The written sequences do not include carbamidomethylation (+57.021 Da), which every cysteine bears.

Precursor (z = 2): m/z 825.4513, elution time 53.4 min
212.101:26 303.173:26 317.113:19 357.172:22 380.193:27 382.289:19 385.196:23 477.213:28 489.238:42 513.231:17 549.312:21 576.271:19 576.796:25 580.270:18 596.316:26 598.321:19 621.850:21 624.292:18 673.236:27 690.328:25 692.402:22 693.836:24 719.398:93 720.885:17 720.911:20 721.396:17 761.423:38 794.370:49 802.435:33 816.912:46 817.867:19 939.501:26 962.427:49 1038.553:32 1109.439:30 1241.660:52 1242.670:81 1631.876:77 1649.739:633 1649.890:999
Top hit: LIQDQLHLVTADQR [strong, 90%]
Elemental formula: C71H120N22O23
Calculated mass: 1648.8897 Da
Share of listed intensity explained: 41%
Cleavages seen: 5 of 13
Species: Flavobacterium johnsoniae
Observed mass: 1648.888 Da
Assigned peaks: 303.173 (y2) | 489.238 (y4) | 598.321 (b5) | 802.435 (y7) | 939.501 (y8) | 1649.890 (p)

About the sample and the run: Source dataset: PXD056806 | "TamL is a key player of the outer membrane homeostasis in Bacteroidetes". The sample under study is from Flavobacterium johnsoniae. Sample details: medium: CYE medium. Peptides were produced with trypsin as the protease. Measurements were performed with timsTOF Pro as the instrument.